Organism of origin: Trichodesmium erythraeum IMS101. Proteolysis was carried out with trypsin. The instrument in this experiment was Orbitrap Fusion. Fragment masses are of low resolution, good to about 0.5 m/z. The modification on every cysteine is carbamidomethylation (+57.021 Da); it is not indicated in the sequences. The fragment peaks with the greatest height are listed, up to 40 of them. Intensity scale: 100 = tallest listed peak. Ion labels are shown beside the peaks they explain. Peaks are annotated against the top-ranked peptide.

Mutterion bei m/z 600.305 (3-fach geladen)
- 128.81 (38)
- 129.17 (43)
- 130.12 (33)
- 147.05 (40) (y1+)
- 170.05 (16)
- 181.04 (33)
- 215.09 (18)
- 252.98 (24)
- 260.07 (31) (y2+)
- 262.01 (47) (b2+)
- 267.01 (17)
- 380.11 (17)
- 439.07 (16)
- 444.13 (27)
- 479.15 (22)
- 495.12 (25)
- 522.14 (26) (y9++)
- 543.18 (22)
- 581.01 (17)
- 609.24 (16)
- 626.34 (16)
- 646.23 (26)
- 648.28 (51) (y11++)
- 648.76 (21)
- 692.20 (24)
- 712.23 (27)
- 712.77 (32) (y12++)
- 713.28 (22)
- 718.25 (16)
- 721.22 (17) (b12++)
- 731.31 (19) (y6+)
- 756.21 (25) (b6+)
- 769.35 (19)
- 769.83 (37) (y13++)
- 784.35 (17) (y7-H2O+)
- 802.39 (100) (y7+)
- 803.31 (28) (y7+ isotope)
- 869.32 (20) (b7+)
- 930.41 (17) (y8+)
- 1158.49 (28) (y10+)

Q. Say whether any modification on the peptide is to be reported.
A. Yes: oxidation on M2.

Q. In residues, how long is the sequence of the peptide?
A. Its length is 15 residues.

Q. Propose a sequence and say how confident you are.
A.
1. NM(ox)IEHDLKAEQDVIK (confidence 99%)

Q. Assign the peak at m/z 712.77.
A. The signal at m/z 712.77 corresponds to y12++, namely the last 12 residues (EHDLKAEQDVIK), charge 2+.

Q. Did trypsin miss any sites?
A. Missed sites: 1, after K8.

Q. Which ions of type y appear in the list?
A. y1, y2, y6, y7, y8, y9, y10, y11, y12 and y13.

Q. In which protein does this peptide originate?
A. Ferritin and Dps (dps, Q5GMY2), residues 118 to 132.